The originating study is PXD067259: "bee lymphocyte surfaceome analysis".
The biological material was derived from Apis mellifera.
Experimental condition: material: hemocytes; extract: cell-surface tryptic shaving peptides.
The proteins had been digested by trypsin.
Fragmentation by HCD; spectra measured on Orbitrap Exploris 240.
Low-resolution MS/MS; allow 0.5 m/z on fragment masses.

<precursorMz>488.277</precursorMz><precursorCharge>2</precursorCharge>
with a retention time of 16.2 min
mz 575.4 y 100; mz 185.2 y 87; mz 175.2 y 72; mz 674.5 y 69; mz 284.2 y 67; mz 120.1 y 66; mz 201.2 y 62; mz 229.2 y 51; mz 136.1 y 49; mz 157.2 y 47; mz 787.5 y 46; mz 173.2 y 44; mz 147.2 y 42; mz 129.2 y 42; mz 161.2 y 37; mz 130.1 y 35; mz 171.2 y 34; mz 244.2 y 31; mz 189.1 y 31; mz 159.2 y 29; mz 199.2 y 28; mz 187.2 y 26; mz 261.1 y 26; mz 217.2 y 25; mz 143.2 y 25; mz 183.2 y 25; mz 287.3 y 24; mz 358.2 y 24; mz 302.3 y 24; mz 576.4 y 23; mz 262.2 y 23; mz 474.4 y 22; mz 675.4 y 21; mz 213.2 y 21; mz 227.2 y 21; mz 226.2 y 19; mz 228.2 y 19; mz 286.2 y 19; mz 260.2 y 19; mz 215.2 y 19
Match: TSLVTAVER - 99%
Elemental formula: C41H74N12O15
Bond coverage: 5 of 8
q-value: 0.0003
Protein: Uncharacterized protein LOC100578472 (100578472, A0A7M7GIN3)
Peak assignments: y1 175.2, y4 474.4, y5 575.4, y6 674.5, y7 787.5, b2 189.1, b3 302.3, y1-H2O 157.2, y2-H2O 286.2, y2-NH3 287.3, b2-H2O 171.2, b3-H2O 284.2, a2 161.2, y5 iso1 576.4, y6 iso1 675.4